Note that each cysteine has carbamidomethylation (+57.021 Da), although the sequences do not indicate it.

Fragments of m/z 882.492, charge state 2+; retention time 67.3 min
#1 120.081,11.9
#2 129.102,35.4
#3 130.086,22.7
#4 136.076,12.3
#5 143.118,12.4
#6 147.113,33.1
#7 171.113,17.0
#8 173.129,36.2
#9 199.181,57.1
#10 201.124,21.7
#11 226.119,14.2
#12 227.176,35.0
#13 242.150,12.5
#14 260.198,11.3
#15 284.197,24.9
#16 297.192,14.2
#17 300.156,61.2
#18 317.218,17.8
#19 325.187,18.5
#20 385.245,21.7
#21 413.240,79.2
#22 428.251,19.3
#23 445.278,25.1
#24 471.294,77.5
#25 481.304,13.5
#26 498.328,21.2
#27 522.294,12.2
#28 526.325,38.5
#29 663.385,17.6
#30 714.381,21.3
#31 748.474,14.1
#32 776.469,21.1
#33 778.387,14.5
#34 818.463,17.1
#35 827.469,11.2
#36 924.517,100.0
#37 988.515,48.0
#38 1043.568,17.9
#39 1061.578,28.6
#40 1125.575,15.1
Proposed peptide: IIGELIHPIAM[+15.9949]DQGLK, 99%
Modifications: oxidation on M11
Intensity explained: 72%
Bonds covered: 10 of 15
Source protein: Elongation factor Tu (tuf, Q73PN3)
Position in protein: 360-375
Neutral mass: 1762.969 Da
Order not shown by the fragments: P8-D12
What each peak is: {"y9-CH4SO": 924.517, "b4": 413.240, "internal IGE": 300.156, "a2": 199.181, "y9": 988.515, "b5": 526.325, "y1-H2O": 129.102, "b2": 227.176, "y1": 147.113, "y10-CH4SO": 1061.578, "y4": 445.278, "b3": 284.197, "y1-NH3": 130.086, "a4": 385.245, "y7-CH4SO": 714.381, "a5": 498.328, "b7": 776.469, "y4-NH3": 428.251, "y3": 317.218, "internal IG": 171.113, "y10": 1125.575, "a7": 748.474, "internal IG-CO": 143.118, "y2": 260.198, "y8-CH4SO": 827.469}

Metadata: The specimen is from Treponema denticola ATCC 35405. Conditions of this sample: strain: ATCC 35405. The protein sample was treated with trypsin for digestion. Acquisition details: instrument Q Exactive, fragmentation HCD.